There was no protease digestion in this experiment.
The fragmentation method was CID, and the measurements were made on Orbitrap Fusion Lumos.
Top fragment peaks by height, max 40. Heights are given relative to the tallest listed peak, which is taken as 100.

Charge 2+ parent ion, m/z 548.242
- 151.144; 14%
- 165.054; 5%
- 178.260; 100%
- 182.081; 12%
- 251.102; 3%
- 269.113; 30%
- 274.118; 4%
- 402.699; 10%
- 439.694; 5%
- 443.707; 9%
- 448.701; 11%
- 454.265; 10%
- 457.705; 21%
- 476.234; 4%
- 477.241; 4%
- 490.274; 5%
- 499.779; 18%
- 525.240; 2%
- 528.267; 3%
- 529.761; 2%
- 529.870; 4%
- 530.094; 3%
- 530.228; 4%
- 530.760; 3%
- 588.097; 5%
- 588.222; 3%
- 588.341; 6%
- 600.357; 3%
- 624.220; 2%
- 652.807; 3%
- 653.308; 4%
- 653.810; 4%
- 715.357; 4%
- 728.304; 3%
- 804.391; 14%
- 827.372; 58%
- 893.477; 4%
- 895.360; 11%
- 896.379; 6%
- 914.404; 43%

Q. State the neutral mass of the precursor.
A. 1094.469 Da, where the mass equals 2 times (m/z − 1.00728).

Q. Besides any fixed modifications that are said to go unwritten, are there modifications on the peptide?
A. Yes. What should be reported: oxidation on M3.

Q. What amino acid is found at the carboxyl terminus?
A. Y, tyrosine.

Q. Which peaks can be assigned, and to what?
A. 182.081 -> y1 | 251.102 -> y2-H2O | 269.113 -> y2 | 448.701 -> b8-H2O^2 | 457.705 -> b8^2 | 728.304 -> b6 | 827.372 -> b7 | 895.360 -> y7 | 914.404 -> b8

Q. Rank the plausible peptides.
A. SIM(ox)EHNVSY
Assignment confidence: confident, 98%

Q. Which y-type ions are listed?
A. y1, y2 and y7.

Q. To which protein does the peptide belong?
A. Protein kinase C alpha type (PRKCA, P17252), residues 549 to 557.